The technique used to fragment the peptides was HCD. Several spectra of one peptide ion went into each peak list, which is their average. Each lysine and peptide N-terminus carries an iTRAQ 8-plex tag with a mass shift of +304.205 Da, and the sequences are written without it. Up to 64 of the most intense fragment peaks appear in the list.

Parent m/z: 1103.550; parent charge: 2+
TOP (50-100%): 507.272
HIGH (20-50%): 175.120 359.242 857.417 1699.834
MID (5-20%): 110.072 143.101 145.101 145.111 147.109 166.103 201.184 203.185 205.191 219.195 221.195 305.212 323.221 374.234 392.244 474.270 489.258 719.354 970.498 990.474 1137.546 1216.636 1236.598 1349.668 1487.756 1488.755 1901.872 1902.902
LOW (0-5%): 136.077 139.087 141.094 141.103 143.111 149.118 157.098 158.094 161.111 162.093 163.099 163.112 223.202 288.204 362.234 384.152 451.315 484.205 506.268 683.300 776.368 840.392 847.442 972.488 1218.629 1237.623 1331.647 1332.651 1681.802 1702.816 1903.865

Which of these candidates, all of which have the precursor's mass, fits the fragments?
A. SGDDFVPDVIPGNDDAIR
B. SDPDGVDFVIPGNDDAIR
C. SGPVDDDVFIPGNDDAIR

Chosen: B (SDPDGVDFVIPGNDDAIR). Matched b and y ions per candidate: 10 for A, 18 for B and 12 for C.

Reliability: 99%
Annotated peaks: 507.272 b2; 857.417 y8; 1699.834 y16; 359.242 y3; 175.120 y1; 392.244 b1; 474.270 y4; 1216.636 y11; 1488.755 y14 13C; 1487.756 y14; 719.354 b4; 990.474 b7; 1902.902 b16-NH3 13C; 970.498 y9; 489.258 b2-H2O; 305.212 whole tag; 1137.546 b8; 1349.668 b10; 1901.872 b16-NH3; 1236.598 b9; 157.098 int(GV); 1332.651 y12 13C; 1331.647 y12; 840.392 y8-NH3; 1681.802 y16-H2O; 158.094 y1-NH3; 384.152 int(PGND); 288.204 y2; 484.205 int(PDGVD); 776.368 b5